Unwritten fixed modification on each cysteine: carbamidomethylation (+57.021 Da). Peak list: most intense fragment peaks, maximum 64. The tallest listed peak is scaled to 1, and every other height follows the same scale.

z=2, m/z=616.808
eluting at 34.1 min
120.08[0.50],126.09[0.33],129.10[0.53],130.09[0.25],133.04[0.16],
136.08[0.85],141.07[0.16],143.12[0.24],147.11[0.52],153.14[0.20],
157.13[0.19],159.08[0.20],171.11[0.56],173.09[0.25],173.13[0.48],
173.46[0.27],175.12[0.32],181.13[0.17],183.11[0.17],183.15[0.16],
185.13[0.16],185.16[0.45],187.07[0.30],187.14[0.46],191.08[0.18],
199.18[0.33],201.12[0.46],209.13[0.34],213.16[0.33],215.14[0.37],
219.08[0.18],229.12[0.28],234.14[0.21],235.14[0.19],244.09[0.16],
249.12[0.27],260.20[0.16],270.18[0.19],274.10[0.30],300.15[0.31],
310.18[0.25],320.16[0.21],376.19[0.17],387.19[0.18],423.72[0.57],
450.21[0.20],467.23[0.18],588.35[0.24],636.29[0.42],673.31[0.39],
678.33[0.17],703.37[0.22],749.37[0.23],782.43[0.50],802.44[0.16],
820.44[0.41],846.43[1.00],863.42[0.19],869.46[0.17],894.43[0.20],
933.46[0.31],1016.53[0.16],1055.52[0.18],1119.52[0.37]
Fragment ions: 175.12: y1 | 450.21: y3 | 636.29: y4 | 749.37: y5 | 846.43: y6 | 423.72: y6++ | 933.46: y7 | 467.23: y7++ | 1119.52: y9 | 171.11: b2 | 300.15: b3 | 387.19: b4 | 782.43: y6-CH4SO | 869.46: y7-CH4SO | 1055.52: y9-CH4SO | 143.12: a2 | 274.10: internal GES
Match: IGESPLWM(ox)QR
Estimated probability: 99%
Alternatives: n/a
Formula: C54H85N15O16S; Theoretical neutral mass: 1231.6019 Da; Matched intensity: 31%; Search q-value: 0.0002

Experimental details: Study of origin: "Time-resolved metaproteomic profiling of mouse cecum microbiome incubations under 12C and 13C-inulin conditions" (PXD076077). Mouse cecal microbial communities were incubated anaerobically in diluted medium with inulin, either unlabeled or uniformly 13C-labeled, to trace substrate assimilation into proteins by proteomic stable isotope probing. Samples were taken over a 24-hour time course (0–24 h) with biological replicates and analysed by label-free metaproteomics. For digestion, trypsin was used. Acquisition details: instrument Orbitrap Fusion, fragmentation HCD.